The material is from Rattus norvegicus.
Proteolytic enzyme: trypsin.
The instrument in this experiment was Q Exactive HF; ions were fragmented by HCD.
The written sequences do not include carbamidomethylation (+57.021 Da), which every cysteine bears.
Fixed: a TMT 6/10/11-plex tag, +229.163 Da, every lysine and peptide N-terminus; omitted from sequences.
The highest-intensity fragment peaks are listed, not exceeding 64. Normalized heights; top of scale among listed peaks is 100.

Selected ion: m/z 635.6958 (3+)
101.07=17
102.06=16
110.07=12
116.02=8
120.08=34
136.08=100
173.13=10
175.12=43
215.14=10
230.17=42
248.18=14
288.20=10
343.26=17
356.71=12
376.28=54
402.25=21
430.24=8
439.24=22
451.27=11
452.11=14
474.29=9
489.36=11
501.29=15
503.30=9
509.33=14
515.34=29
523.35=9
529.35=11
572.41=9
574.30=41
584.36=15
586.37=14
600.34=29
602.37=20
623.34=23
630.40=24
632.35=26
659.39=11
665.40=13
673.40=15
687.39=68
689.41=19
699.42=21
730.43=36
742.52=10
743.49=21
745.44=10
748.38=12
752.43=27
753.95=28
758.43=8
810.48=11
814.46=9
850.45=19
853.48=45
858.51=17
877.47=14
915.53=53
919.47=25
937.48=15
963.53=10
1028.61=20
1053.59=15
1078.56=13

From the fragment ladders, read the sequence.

The neutral mass calculated from the precursor m/z 635.6958 and charge 3+ is 1904.066 Da.

The y ions, taken from the C-terminus, build up from water plus a proton (19.018):
y1 175.12: +156.10 = R
y2 288.20: +113.08 = L/I
y4 529.35: +241.15 = a gap (could be L/I + Q, in either order)
y5 630.40: +101.05 = T
y6 743.49: +113.09 = L/I
y7 858.51: +115.02 = D
y8 915.53: +57.02 = G
y9 1028.61: +113.08 = L/I
The last y ion falls 876.46 short of MH+, which corresponds to a stretch that the mass alone does not identify

Series: b; read from: N-terminus; start: a proton (1.007):
b2 402.25: +401.24 = a gap (could be A + T, after taking off the terminal +229.16, in either order)
b3 515.34: +113.09 = L/I
b4 602.37: +87.03 = S
b5 730.43: +128.06 = Q
b6 877.47: +147.04 = M(+15.99)

Together the steps give <gap 401.24>LSQM(+15.99)LGDLT<gap 241.15>LR, with each open stretch written as its mass. I and L are not distinguished.

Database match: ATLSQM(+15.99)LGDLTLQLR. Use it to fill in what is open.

(+229.16)-AT accounts for the 401.24 gap (calc. 401.248).
LQ accounts for the 241.15 gap (calc. 241.143).
Calculated mass 1904.060 Da; observed 1904.066 Da.

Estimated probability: 0.99
Fragment ions: y1 175.12; y2 288.20; y4 529.35; y5 630.40; y6 743.49; y7 858.51; y8 915.53; y9 1028.61; b2 402.25; b3 515.34; b4 602.37; b5 730.43; b6 877.47; b4-H2O 584.36; Imm-Q 101.07; whole tag 230.17